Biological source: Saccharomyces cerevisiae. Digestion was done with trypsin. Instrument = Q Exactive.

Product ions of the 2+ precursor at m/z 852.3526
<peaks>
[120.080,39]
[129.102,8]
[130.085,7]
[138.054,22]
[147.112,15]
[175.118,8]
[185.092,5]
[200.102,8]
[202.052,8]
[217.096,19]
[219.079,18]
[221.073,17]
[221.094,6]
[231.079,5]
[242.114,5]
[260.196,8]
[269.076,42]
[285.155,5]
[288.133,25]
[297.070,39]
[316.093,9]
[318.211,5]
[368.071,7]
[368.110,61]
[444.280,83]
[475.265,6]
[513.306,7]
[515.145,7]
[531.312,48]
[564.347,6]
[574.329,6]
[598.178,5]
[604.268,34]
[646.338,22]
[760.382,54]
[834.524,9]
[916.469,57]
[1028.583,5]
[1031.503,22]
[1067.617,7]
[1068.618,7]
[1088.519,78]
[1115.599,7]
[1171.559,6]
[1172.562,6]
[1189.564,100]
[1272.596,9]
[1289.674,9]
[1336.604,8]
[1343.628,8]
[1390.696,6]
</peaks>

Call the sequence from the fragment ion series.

The neutral mass of the precursor (m/z 852.3526, 2+) is 1702.691 Da.

y fragments, read from the C-terminus, starting with one water and one proton (19.018):
y1 147.112: +128.094 = K
y2 260.196: +113.084 = L/I
y4 444.280: +184.084 = a gap (could be P + S, in either order)
y5 531.312: +87.032 = S
y6 646.338: +115.026 = D
y7 760.382: +114.044 = N
y ion 916.469: +156.087 = a gap (could be R, or G + V, in either order)
y ion 1031.503: +115.034 = D
y ion 1088.519: +57.016 = G
y ion 1189.564: +101.045 = T
y ion 1336.604: +147.040 = M(+15.99)
From: last y ion; to: whole peptide (MH+); difference: 367.09 = a gap of unknown composition

b series from the N-terminal end, starting value H+ (1.007):
b2 297.070: +296.063 = a gap (could be C(+45.99) + F, in either order)
b3 368.110: +71.040 = A
b4 515.145: +147.035 = M(+15.99)

Putting the steps together: [296.063 Da]AM[Oxidation]TGD[156.087 Da]NDS[184.084 Da]LK. This is not a full sequence. L = Leu or Ile.

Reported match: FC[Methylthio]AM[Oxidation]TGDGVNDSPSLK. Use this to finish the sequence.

FC[Methylthio] accounts for the 296.063 gap (calc. 296.065).
GV accounts for the 156.087 gap (calc. 156.090).
PS accounts for the 184.084 gap (calc. 184.085).
The whole peptide comes to 1702.700 Da, against 1702.691 measured.

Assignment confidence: 90%
Annotation:
120.08,imm(F)
129.10,y1-H2O
130.09,y1-NH3
147.11,y1
185.09,int SP
219.08,int AM[Oxidation]
260.20,y2
269.08,a2
297.07,b2
368.11,b3
444.28,y4
513.31,y5-H2O
515.15,b4
531.31,y5
598.18,b5-H2O
646.34,y6
760.38,y7
916.47,y9
1031.50,y10
1088.52,y11
1171.56,y12-H2O
1172.56,y12-H2O 13C
1189.56,y12
1272.60,y13-CH4SO
1336.60,y13